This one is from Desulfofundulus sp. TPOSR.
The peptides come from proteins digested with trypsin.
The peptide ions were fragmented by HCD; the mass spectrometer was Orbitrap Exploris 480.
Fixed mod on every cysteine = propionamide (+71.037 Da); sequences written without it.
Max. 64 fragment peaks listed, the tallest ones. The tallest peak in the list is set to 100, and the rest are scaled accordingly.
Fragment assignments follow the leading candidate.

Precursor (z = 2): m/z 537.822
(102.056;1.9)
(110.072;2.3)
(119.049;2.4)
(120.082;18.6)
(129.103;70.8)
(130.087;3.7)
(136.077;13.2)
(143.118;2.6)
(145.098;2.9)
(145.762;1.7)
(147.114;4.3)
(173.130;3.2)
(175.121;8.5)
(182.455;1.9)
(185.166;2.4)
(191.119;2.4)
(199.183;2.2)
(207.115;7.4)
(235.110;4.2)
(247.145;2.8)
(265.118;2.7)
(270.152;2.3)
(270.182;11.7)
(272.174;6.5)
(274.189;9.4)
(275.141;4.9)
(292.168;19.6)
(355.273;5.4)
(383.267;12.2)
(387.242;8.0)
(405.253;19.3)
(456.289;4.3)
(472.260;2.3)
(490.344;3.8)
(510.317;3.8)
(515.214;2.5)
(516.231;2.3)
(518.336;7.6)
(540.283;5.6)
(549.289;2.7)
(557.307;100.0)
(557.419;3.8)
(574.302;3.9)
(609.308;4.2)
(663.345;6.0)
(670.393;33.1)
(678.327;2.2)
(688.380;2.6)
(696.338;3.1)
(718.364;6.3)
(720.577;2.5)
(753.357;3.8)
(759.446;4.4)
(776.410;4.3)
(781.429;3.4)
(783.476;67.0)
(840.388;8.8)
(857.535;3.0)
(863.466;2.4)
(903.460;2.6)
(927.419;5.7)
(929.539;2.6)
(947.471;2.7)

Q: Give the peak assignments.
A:
175.121: y1
274.189: y2
557.307: y5
670.393: y6
783.476: y7
456.289: y8^2+
292.168: b2
405.253: b3
518.336: b4
540.283: y5-17
270.152: y5-18^2+
275.141: b2-17
387.242: b3-18
490.344: a4
355.273: internal KLI
102.056: imm. E
136.077: imm. Y

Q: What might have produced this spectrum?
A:
* YKLIPGEVR | 99%
Probably mixed in: FSSGSFTEGR (2+, m/z 537.75): b2 235.110, y5 609.308, y6 696.338, y7 753.357, y8 840.388, y9 927.419